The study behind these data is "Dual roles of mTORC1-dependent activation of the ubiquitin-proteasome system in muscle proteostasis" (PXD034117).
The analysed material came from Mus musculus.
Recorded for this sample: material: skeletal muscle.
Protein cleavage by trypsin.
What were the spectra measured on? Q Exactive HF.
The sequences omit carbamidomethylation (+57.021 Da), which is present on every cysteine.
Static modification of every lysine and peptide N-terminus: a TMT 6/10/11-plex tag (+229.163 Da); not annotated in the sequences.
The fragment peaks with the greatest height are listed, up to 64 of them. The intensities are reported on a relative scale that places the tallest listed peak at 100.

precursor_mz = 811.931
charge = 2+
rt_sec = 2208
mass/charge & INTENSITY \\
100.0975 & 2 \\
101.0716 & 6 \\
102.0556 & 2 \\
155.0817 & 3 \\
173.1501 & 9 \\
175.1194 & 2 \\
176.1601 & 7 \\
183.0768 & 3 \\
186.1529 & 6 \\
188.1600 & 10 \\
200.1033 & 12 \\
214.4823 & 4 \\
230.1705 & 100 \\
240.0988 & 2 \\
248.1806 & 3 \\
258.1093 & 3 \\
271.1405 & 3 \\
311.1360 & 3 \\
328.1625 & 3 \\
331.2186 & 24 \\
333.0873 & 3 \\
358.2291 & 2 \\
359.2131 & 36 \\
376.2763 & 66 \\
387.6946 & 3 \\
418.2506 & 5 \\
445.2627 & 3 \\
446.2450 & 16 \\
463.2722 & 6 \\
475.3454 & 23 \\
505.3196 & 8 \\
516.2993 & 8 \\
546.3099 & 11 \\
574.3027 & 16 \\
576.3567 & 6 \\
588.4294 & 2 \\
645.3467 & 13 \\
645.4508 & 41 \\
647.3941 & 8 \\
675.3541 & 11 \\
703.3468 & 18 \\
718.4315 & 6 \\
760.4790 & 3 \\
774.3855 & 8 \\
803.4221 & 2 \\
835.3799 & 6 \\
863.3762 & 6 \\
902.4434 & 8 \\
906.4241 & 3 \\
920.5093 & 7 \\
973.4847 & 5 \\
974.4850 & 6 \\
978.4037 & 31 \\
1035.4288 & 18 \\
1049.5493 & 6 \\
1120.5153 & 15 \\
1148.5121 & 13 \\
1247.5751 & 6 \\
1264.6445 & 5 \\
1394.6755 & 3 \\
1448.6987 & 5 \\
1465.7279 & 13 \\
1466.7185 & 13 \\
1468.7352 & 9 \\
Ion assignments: y1 +K at 376.2763, y2 +V at 475.3454, y3 +L at 588.4294, y4 +G at 645.4508, y5 +D at 760.4790, y6 +C at 920.5093, y7 +E at 1049.5493, y9 +SQ at 1264.6445, b1 +E at 359.2131, b2 +S at 446.2450, b3 +Q at 574.3027, b4 +E at 703.3468, b5 +C at 863.3762, b6 +D at 978.4037, b7 +G at 1035.4288, b8 +L at 1148.5121, b9 +V at 1247.5751, a1 at 331.2186, a2 at 418.2506, a3 at 546.3099, a4 at 675.3541, a5 at 835.3799, a8 at 1120.5153, prec-NH3^2 at 803.4221, internal-QE-H2O at 240.0988, internal-QE at 258.1093, internal-CDG at 333.0873, immonium Q at 101.0716, immonium E at 102.0556, intact tag at 230.1705
Assignment: ESQECDGLVK
Probability correct: 99%
Mods: only the fixed ones
Backbone bonds with an ion: 9 of 9
Species: Mus musculus